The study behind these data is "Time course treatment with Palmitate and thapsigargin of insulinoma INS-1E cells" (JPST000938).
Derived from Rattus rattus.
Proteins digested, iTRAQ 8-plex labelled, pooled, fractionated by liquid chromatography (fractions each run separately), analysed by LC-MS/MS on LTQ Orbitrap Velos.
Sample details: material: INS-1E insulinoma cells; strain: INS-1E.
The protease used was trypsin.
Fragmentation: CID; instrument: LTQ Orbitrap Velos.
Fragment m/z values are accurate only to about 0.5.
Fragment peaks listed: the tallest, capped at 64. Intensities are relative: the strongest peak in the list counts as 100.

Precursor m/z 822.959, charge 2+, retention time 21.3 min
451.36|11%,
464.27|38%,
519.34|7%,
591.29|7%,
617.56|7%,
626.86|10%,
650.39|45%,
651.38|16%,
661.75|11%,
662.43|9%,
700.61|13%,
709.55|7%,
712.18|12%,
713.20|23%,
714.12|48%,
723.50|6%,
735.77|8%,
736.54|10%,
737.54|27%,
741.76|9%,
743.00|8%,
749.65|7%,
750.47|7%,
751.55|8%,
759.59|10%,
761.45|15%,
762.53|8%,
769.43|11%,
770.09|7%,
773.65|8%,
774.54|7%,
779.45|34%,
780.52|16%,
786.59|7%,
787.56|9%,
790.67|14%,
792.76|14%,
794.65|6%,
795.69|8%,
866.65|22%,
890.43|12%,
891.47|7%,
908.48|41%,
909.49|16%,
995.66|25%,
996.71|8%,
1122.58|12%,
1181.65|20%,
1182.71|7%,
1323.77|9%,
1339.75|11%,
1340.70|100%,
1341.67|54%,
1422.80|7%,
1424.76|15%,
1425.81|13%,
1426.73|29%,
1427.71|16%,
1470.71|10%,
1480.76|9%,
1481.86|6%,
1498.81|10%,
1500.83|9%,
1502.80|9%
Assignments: y4 = 464.27, y6 +GE = 650.39, y7 +E = 779.45, y8 +E = 908.48, b1 +[iTRAQ8plex]-K[iTRAQ8plex] = 737.54, b2 +E = 866.65, b3 +E = 995.66, b5 +GE = 1181.65, b5++ = 591.29, b7++ +AF = 700.61, y7-H2O = 761.45, y8-H2O = 890.43, a1 = 709.55, y6 iso1 = 651.38, y7-H2O iso1 = 762.53, y7 iso1 = 780.52, y8 iso1 = 909.49, b3 iso1 = 996.71, b5 iso1 = 1182.71
Call: [iTRAQ8plex]-K[iTRAQ8plex]EEGEAFAR 0.99
Mods: an iTRAQ 8-plex tag on the N-terminus and an iTRAQ 8-plex tag on K1 | Molecular formula: C58[13C]14H117N19[15N]2O22 | Backbone bonds with an ion: 5 of 8 | Precursor neutral mass: 1643.903 Da